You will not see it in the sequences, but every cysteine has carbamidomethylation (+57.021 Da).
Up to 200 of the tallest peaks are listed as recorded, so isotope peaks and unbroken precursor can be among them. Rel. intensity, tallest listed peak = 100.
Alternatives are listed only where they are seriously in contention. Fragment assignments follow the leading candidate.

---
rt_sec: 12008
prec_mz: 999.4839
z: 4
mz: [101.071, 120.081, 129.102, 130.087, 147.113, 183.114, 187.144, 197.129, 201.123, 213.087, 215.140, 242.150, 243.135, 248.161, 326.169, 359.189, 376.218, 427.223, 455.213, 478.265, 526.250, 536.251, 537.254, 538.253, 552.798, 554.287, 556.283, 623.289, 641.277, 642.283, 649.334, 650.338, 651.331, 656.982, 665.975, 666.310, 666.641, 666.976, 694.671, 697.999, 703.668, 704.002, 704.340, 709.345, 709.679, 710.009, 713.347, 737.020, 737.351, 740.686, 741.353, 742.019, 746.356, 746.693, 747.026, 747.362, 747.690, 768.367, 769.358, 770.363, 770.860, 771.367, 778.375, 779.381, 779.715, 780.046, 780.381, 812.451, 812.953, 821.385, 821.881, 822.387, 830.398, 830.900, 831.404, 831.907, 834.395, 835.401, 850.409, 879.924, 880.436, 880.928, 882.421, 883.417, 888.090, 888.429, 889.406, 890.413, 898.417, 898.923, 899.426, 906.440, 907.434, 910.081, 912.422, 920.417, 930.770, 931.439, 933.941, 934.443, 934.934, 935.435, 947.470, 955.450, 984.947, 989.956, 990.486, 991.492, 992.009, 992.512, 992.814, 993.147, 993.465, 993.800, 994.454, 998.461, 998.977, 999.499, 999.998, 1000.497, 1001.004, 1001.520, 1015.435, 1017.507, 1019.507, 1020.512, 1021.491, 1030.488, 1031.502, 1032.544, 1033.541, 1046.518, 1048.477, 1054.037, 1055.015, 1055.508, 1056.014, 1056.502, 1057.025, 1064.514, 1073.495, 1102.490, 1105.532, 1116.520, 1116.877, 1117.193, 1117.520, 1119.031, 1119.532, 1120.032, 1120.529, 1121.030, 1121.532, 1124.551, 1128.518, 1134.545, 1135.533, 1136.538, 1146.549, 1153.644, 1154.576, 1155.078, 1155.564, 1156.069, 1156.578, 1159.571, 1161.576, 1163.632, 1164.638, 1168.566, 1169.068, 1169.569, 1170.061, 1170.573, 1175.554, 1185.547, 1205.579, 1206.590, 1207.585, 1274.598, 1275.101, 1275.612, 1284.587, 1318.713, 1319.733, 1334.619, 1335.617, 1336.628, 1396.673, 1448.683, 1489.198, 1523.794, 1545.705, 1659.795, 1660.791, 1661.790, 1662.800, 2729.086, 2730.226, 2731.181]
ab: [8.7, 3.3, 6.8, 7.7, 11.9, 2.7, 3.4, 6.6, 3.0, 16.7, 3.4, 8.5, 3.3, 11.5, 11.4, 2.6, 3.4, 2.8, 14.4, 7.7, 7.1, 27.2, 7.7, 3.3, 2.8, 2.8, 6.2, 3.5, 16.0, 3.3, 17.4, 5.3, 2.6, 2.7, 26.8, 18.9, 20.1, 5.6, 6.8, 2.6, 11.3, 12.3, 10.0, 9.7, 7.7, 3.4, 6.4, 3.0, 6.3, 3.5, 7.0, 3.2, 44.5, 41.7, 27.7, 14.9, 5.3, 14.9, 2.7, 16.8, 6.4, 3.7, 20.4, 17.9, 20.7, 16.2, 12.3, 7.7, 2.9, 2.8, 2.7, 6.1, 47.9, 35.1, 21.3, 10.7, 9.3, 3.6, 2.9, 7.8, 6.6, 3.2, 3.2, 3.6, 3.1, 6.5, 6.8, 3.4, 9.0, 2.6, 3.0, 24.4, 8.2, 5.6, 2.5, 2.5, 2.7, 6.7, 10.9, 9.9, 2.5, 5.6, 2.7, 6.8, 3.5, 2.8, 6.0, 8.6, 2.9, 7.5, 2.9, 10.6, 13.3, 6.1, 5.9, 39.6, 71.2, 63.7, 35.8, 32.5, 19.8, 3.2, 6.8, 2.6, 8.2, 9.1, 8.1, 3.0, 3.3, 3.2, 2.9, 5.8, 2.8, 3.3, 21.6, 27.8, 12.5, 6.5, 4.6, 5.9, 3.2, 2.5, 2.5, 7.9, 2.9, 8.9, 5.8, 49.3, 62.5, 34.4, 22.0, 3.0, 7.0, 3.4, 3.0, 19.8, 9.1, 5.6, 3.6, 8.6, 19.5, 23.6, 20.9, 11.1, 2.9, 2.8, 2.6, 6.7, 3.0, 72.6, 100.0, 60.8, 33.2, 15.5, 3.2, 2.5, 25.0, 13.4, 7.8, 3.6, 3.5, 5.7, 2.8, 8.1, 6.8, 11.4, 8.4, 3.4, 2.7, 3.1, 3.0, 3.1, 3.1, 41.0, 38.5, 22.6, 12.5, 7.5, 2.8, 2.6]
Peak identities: y1 (147.113), y2 (248.161), y3 (376.218), y4 (536.251), y5 (649.334), y6 (778.375), y7 (906.440), y8 (1019.507), y9 (1134.545), y10 (1205.579), y11 (1334.619), y14 (1659.795), y14 2+ (830.398), y15 2+ (879.924), b5 (556.283), b7 (768.367), b13 2+ (770.363), b14 2+ (834.395), b16 2+ (898.417), b17 2+ (933.941), b18 3+ (665.975), b19 2+ (1055.015), b19 3+ (703.668), b20 2+ (1119.031), b20 3+ (746.356), b21 2+ (1168.566), b23 2+ (1274.598), b25 3+ (930.770), b27 3+ (992.814), b28 3+ (1030.488), y1-H2O (129.102), y1-NH3 (130.087), y3-NH3 (359.189), y7-H2O (888.429), y7-NH3 (889.406), y8-H2O (1001.520), y9-H2O (1116.520), y13-NH3 (1545.705), y14-H2O 2+ (821.385), y16-NH3 2+ (935.435), y17-H2O 2+ (991.492), y21-H2O 2+ (1155.564), b18-NH3 2+ (989.956), b21-H2O 2+ (1159.571), internal VP (197.129), internal PD (213.087), internal EI-CO (215.140), internal IQ (242.150), internal EI (243.135), internal PDL (326.169), internal PDLE (455.213), internal PDLEA (526.250), internal PDLEAD (641.277), immonium Q (101.071), y4 M+1 (537.254), y4 M+2 (538.253), internal PDLEAD M+1 (642.283), y5 M+1 (650.338), b18 3+ M+1 (666.310), b18 3+ M+2 (666.641), b18 3+ M+3 (666.976), b19 3+ M+1 (704.002), b19 3+ M+2 (704.340), b20 3+ M+1 (746.693), b20 3+ M+2 (747.026), b20 3+ M+3 (747.362), b13 2+ M+1 (770.860), b13 2+ M+2 (771.367), y6 M+1 (779.381), y6 M+2 (780.381), y14-H2O 2+ M+1 (821.881), y14 2+ M+1 (830.900), y14 2+ M+2 (831.404), y14 2+ M+3 (831.907), y7-NH3 M+1 (890.413), b16 2+ M+1 (898.923), b16 2+ M+2 (899.426), b17 2+ M+1 (934.443), y8 M+1 (1020.512), b19 2+ M+1 (1055.508), b19 2+ M+2 (1056.014), y9-H2O M+1 (1117.520), b20 2+ M+1 (1119.532), b20 2+ M+2 (1120.032), b20 2+ M+3 (1120.529), y21-H2O 2+ M+1 (1156.069), y21-H2O 2+ M+2 (1156.578), b21 2+ M+1 (1169.068), b21 2+ M+2 (1169.569), b21 2+ M+3 (1170.061), y10 M+1 (1206.590), y10 M+2 (1207.585), b23 2+ M+1 (1275.101), b23 2+ M+2 (1275.612), y11 M+1 (1335.617), y11 M+2 (1336.628), y14 M+1 (1660.791), y14 M+2 (1661.790), y14 M+3 (1662.800)
Leading candidate: SRNPTPDQKREDDQGAAEIQVPDLEADLQELCQTK
Est. probability: 99%
Calculated mass: 3993.8974 Da
Matched intensity: 67%
Source protein: X antigen family member 2 (XAGE2, Q96GT9)
Protein's organism: Homo sapiens
Neutral mass: 3993.906 Da
Order not shown by the fragments: S1-T5, P6-D7, Q8-D13, G15-A16, P22-D23

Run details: The sample material stems from Homo sapiens. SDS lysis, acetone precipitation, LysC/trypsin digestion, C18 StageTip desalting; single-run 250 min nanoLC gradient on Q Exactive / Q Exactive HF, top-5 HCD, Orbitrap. Experimental condition: material: cell line; strain: OVISE. The digest was prepared with trypsin. Fragmentation by HCD.